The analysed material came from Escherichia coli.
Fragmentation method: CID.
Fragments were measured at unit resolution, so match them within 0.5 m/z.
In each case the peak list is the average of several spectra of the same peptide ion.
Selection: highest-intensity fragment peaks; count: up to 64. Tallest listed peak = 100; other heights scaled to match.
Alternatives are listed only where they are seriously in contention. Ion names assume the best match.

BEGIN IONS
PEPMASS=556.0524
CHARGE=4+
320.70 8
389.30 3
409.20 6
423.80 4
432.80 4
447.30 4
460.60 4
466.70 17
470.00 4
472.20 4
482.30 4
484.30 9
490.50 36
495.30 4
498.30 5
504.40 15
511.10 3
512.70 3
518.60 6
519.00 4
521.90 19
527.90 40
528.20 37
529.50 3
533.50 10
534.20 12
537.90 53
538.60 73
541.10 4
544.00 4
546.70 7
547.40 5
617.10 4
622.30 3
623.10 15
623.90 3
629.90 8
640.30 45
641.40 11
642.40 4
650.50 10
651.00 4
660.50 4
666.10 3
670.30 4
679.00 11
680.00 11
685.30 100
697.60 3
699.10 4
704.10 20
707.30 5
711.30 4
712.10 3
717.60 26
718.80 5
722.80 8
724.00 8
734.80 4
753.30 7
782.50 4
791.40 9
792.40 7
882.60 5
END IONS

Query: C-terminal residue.
Arginine, R.

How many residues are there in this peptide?
A total of 21 residues.

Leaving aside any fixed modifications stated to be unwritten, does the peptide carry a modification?
The answer is no.

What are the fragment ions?
685.30 y19^3+, 640.30 y6 or b6, 527.90 b15^3+ or y15^3+, 490.50 b14^3+, 717.60 y20^3+, 791.40 b15^2+ or y15^2+, 629.90 y12^2+, 882.60 y8, 472.20 y4, 541.10 b5

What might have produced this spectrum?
{"APGEWVHSVAAPHELPALLAR": "confident, 99%"}

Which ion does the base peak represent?
For m/z 685.30, the assignment is y19^3+: the last 19 residues (GEWVHSVAAPHELPALLAR), charge 3+.

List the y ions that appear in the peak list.
y4, y8, y12, y19 and y20.